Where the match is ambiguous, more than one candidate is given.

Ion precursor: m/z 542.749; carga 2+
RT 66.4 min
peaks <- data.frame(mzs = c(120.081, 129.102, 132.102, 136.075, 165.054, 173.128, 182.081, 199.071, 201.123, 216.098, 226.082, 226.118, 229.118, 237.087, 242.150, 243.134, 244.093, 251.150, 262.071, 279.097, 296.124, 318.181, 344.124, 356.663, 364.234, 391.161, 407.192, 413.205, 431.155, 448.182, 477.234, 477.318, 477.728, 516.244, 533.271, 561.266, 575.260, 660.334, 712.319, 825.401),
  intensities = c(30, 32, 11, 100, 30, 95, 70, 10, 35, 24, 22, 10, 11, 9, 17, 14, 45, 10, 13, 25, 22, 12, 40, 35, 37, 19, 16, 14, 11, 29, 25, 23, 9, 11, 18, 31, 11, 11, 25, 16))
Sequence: NEFGLVENY (secure)
Theoretical neutral mass: 1083.4873 Da; Bond coverage: 7 of 8; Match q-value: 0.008; Protein match: ADP-ribosylation factor-like protein 13B (ARL13B, Q3SXY8); Species: Homo sapiens; Order taken from the database: N1-E2
What each peak is: y1 (182.08), y2 (296.12), b2 (244.09), b3 (391.16), b4 (448.18), b5 (561.27), b6 (660.33), y2-NH3 (279.10), b2-H2O (226.08), b4-NH3 (431.16), a2 (216.10), a5 (533.27), int(VE-CO) (201.12), int(VE) (229.12), int(FGL) (318.18), Imm-F (120.08), Imm-Y (136.08)

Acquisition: Sampled organism(s): Homo sapiens. Sample conditions: strain: LP-1; material: cell line MHC class I immunopeptides; extract: 50% acetonitrile C18 elution. No protease step here; the peptides were measured undigested. MS/MS on Q Exactive, fragmentation by HCD.